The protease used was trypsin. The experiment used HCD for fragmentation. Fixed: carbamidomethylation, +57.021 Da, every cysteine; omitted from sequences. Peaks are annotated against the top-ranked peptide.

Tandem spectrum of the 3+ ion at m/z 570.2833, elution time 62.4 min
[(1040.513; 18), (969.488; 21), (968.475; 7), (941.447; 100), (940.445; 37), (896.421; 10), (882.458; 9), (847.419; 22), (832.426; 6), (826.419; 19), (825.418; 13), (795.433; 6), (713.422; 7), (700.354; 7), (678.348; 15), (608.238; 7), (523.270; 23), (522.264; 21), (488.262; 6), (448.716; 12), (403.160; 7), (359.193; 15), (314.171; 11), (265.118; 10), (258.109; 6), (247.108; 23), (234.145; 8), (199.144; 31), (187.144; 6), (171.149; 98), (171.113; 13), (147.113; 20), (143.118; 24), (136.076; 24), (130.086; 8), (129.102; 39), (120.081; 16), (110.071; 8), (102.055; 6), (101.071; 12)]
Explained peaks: 101.071: immonium Q, 102.055: a1, 129.102: y1-H2O, 130.086: y1-NH3, 136.076: immonium Y, 147.113: y1, 265.118: a2, 359.193: y3, 403.160: b3-H2O, 488.262: y8++, 700.354: y12-NH3++, 847.419: y7
Top hit: EYQEAIKPVEYPDK (high, 90%)
Chemical formula: C78H117N17O26; Theoretical neutral mass: 1707.8356 Da; Matched intensity: 23%; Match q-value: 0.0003